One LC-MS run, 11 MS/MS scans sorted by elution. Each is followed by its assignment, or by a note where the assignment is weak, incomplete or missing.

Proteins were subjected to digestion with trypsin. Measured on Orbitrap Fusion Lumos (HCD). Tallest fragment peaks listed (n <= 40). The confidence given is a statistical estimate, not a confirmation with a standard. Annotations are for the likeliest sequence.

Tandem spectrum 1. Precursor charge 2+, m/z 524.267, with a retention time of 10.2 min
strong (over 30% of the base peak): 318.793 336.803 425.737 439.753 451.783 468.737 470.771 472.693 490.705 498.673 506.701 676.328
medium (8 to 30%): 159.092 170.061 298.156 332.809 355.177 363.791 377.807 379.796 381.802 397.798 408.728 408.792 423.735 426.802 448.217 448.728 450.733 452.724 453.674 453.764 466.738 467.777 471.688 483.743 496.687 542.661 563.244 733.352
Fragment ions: y4 (448.217); y5 +D (563.244); y6 +I (676.328); b2-NH3 (355.177); immonium W (159.092)
Interpretation: WK(cam)IDGSER (30%) or (cam)-WKIDGSER (5%)
Positional isomers that this scan does not fully resolve.

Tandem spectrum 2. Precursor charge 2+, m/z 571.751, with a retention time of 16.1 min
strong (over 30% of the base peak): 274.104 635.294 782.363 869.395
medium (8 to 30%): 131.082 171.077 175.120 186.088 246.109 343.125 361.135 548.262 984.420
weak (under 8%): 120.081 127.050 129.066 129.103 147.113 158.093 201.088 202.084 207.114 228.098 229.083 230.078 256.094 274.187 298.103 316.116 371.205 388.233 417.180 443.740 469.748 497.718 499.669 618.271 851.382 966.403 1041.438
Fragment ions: y1 +R (175.120); y2 +V (274.187); y3 +N (388.233); y4 +C(cam) (548.262); y5 +S (635.294); y6 +F (782.363); y7 +S (869.395); y8 +D (984.420); b2 +(cam)-TD (274.104); b3 +S (361.135); y1-NH3 (158.093); y3-NH3 (371.205); y5-NH3 (618.271); y7-H2O (851.382); y8-H2O (966.403); b2-H2O (256.094); b3-H2O (343.125); a1 (131.082); a2 (246.109); immonium F (120.081)
Interpretation: (cam)-TDSFSC(cam)NVR (60%) or TD(cam)SFSC(cam)NVR (15%)
Positional isomers that this scan does not fully resolve.

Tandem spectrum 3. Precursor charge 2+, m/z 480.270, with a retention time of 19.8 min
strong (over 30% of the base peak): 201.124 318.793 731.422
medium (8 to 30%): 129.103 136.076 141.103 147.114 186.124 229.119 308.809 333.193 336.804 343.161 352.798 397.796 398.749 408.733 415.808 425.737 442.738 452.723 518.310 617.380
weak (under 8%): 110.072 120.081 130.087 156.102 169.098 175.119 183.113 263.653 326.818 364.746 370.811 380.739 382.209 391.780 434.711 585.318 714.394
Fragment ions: y1 +K (147.114); y2 +W (333.193); y3 +K(cam) (518.310); y4 +V (617.380); y5 +N (731.422); b2 +DI (229.119); b3 +N (343.161); y1-H2O (129.103); y1-NH3 (130.087); y5-NH3 (714.394); a2 (201.124); internal-NVK(cam)W (585.318)
Interpretation: DINVK(cam)WK (90%)
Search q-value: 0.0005

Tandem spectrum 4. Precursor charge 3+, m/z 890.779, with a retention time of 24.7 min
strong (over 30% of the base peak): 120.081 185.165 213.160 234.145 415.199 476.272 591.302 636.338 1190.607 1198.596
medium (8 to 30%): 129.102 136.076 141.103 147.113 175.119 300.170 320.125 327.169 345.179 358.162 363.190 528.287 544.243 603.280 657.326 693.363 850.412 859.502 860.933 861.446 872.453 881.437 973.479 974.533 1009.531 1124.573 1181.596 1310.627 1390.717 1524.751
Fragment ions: y1 +K (147.113); y5 (636.338); y8 +GST (881.437); y10 +NK(cm) (1181.596); y10²⁺ (591.302); y11 +E (1310.627); y13 +TI (1524.751); y15²⁺ +PV (860.933); b2 +LV (213.160); y1-H2O (129.102); a2 (185.165); internal-TPQ (327.169); immonium F (120.081); immonium Y (136.076)
Interpretation: LVESGFTTDPVTIENK(cm)GSTPQTYK (30%)

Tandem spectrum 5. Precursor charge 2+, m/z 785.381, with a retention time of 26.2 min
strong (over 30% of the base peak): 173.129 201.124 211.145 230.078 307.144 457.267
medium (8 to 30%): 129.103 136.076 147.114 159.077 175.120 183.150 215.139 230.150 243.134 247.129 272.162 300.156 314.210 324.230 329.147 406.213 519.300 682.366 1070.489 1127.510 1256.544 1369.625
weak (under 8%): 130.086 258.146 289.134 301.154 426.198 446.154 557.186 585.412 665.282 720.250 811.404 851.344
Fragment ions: y1 +K (147.114); y2 +C(cam) (307.144); y3 +V (406.213); y4 +L (519.300); y5 +Y (682.366); y6 +E (811.404); y8 +SD(cam) (1070.489); y9 +G (1127.510); y10 +E (1256.544); y11 +L (1369.625); b2 +SI (201.124); b3 +L (314.210); y1-H2O (129.103); y1-NH3 (130.086); y2-H2O (289.134); a2 (173.129); internal-LE-CO (215.139); internal-LE (243.134); internal-LEG (300.156); internal-EGSD(cam) (446.154); immonium Y (136.076)
Interpretation: SILEGSD(cam)EYLVC(cam)K (70%)

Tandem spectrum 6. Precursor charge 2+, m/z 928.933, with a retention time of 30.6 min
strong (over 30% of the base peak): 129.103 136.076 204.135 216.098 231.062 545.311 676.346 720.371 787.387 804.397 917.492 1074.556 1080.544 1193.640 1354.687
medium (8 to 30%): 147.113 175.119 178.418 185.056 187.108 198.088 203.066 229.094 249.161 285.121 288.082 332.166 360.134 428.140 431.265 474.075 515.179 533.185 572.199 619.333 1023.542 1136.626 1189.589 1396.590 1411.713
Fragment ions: no assignments
Interpretation: not identified

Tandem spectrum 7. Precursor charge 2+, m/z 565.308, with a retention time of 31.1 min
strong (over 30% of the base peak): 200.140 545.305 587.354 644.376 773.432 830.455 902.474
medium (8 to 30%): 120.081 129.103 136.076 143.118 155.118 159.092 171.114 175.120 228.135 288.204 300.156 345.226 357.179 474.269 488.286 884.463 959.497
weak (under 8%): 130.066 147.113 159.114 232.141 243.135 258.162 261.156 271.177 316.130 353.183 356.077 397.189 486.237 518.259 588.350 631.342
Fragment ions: y1 +R (175.120); y2 +I (288.204); y3 +E(cam) (474.269); y4 +A (545.305); y5 +V (644.376); y6 +W (830.455); y7 +E (959.497); b2 +GL (171.114); b3 +E (300.156); b4 +W (486.237); y2-NH3 (271.177); a2 (143.118); internal-VAE(cam) (357.179); immonium W (159.092)
Interpretation: GLEWVAE(cam)IR (45%) or (cam)-GLEWVAEIR (30%)
Positional isomers that this scan does not fully resolve.

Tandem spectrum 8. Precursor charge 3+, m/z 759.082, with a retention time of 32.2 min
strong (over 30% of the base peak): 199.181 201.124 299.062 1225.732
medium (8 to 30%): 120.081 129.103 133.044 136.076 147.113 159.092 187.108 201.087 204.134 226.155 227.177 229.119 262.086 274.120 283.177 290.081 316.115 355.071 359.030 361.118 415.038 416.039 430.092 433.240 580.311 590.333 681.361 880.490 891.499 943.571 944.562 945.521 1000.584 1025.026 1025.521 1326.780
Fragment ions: y1 +K(cam) (204.134); y4 +SWL (590.333); y8 (1000.584); y10 +PK (1225.732); y11 +T (1326.780); y15²⁺ (880.490); y17²⁺ +C(cam)E (1025.026); b2 +LI (227.177); y1-NH3 (187.108); a2 (199.181); internal-C(cam)EA (361.118); immonium F (120.081); immonium C(cam) (133.044); immonium W (159.092); y17²⁺ 13C (1025.521)
Interpretation: LIC(cam)EATNFTPKPITVSWLK(cam) (35%)

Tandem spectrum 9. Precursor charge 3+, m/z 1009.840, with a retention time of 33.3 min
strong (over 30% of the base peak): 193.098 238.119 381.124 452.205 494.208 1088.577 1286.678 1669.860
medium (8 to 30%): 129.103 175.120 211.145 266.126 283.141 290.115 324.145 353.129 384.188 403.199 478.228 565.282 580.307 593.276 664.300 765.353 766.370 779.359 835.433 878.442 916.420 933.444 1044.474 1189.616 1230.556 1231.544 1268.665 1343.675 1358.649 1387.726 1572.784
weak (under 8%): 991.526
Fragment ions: y1 +R (175.120); y4 +TSD (478.228); y5 +W (664.300); y6 +T (765.353); y7 +I (878.442); y8 +L (991.526); y9 +P (1088.577); y10 +T (1189.616); y11 +P (1286.678); y12 +T (1387.726); y15 +PGQ (1669.860); y15²⁺ (835.433); b2 +(cam)-YC(cam) (381.124); b3 +L (494.208); b4 +V (593.276); b5 +W (779.359); b6 +H (916.420); b7 +Q (1044.474); b8 +W (1230.556); b9 +K (1358.649); y5-NH3²⁺ (324.145); y11-H2O (1268.665); a1 (193.098); a2 (353.129); a4 (565.282); internal-PL (211.145); internal-HQ (266.126); internal-PGQ (283.141); internal-PGQT (384.188); internal-WHQ (452.205)
Interpretation: (cam)-YC(cam)LVWHQWKPGQTPTPLITWTSDR (90%)
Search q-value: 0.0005

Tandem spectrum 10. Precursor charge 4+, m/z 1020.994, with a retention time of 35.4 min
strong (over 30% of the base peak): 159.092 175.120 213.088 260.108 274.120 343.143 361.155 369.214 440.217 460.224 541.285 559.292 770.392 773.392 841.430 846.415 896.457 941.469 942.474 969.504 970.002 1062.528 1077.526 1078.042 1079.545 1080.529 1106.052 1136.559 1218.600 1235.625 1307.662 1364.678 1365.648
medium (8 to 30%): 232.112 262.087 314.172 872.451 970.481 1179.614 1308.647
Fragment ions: y1 +R (175.120); y4 +QTH (541.285); y6 +QT (770.392); y7 +A (841.430); y8 +T (942.474); y9 +H(cam) (1136.559); y10 +V (1235.625); y11 +E (1364.678); y14²⁺ +NNV (846.415); y17²⁺ +WFV (1062.528); y18²⁺ +S (1106.052); b3 +VTC(cam) (361.155); b4 +V (460.224); b5 +V (559.292); b7 +VD (773.392); b8 +V (872.451); y10-NH3 (1218.600); b3-H2O (343.143); b9-H2O (941.469); internal-DP (213.088); internal-C(cam)V-CO (232.112); internal-C(cam)V (260.108); internal-TC(cam) (262.087); internal-SW (274.120); internal-VVD (314.172); internal-PDVQ (440.217); immonium W (159.092)
Interpretation: VTC(cam)VVVDVSEDDPDVQISWFVNNVEVH(cam)TAQTQTHR (40%)

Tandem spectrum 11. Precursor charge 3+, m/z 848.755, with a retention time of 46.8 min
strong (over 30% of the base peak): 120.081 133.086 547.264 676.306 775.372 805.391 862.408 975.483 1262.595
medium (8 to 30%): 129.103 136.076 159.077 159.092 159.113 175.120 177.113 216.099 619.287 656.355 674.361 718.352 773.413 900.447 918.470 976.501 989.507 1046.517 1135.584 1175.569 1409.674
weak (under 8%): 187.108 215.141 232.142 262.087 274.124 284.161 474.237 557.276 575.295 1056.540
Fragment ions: y1 +R (175.120); y3 +WE(cam) (547.264); y4 +E (676.306); y5 +V (775.372); y6 +S (862.408); y7 +I (975.483); y8 +A (1046.517); y9 +E (1175.569); y10 +S (1262.595); y11 +F (1409.674); b2 +VS (187.108); b6 (674.361); b7 +V (773.413); b10 +TNF (1135.584); b6-H2O (656.355); a2 (159.113); internal-LT (215.141); internal-TN (216.099); internal-TC(cam) (262.087); internal-C(cam)L (274.124); internal-TC(cam)LV (474.237); immonium F (120.081); immonium W (159.092)
Interpretation: VSLTC(cam)LVTNFFSEAISVEWE(cam)R (70%)